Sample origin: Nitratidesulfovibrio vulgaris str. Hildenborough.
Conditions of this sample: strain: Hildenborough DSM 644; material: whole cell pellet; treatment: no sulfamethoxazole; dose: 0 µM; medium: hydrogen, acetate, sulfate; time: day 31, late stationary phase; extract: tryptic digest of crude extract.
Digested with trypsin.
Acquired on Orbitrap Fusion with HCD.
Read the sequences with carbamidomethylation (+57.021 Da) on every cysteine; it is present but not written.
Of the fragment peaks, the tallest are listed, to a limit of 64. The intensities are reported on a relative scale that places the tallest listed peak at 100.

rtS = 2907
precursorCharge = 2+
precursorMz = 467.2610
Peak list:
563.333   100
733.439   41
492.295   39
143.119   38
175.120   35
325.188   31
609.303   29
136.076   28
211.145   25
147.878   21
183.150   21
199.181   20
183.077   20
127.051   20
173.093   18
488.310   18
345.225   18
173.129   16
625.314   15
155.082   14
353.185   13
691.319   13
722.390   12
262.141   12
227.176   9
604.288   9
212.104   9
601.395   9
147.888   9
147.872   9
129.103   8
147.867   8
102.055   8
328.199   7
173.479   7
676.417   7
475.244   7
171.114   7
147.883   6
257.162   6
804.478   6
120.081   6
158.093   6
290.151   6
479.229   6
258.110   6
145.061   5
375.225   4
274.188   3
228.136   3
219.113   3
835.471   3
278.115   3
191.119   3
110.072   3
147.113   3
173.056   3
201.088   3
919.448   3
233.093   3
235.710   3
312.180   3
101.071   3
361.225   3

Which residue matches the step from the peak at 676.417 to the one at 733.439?
The distance between the peaks is 57.022, which fits the residue mass of glycine (G), 57.021.

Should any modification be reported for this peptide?
No, there is none to report.

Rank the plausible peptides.
EAGIAFAVR (prob. 99%)

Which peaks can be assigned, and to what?
a1: 102.055
imm(F): 120.081
int GI-CO: 143.119
y1-NH3: 158.093
int GI: 171.114
a2: 173.093
y1: 175.120
b2-H2O: 183.077
int AF-CO: 191.119
b2: 201.088
int AF: 219.113
y2-NH3: 257.162
b3: 258.110
y2: 274.188
int AFA: 290.151
y3-NH3: 328.199
y3: 345.225
b4-H2O: 353.185
y4: 492.295
y5: 563.333
y6: 676.417
y7: 733.439
y8: 804.478